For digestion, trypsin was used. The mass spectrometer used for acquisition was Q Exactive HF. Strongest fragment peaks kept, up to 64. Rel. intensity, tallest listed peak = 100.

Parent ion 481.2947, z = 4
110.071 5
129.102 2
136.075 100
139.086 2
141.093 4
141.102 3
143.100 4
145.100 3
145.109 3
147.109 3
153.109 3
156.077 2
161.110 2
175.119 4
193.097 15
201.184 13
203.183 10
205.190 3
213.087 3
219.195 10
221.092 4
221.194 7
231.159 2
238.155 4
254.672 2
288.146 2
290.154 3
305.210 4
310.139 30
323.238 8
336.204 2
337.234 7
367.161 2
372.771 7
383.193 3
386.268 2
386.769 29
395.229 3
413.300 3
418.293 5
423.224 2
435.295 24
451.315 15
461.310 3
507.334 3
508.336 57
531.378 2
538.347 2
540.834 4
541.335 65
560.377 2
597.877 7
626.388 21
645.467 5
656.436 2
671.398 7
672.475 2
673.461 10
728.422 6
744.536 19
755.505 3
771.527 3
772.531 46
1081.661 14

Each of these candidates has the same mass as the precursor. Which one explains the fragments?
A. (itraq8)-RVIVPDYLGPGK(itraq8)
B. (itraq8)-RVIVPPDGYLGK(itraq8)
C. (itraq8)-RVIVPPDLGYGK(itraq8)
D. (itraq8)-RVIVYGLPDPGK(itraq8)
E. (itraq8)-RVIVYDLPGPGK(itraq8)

It's C: (itraq8)-RVIVPPDLGYGK(itraq8). In terms of matched b and y ions, the counts are 11 for A, 13 for B, 18 for C, 10 for D and 10 for E.

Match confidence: 0.99
Ion assignments: imm Y 136.08, b7 2+ 541.34, y2 508.34, b4 772.53, internal-PPD 310.14, b4 2+ 386.77, b5 2+ 435.30, b9 2+ 626.39, a4 744.54, internal-GY-CO 193.10, y1 451.32, b7 1081.66, b3 673.46, b8 2+ 597.88, y3 671.40, b3 2+ 337.23, y4 728.42, a3 645.47, intact tag 305.21, internal-GY 221.09, internal-PD 213.09, b1 461.31, internal-PDLG 383.19, b4-NH3 755.51, y2 2+ 254.67, b1 2+ 231.16, b2 560.38, b3-NH3 656.44, internal-PPDL 423.22, y3 2+ 336.20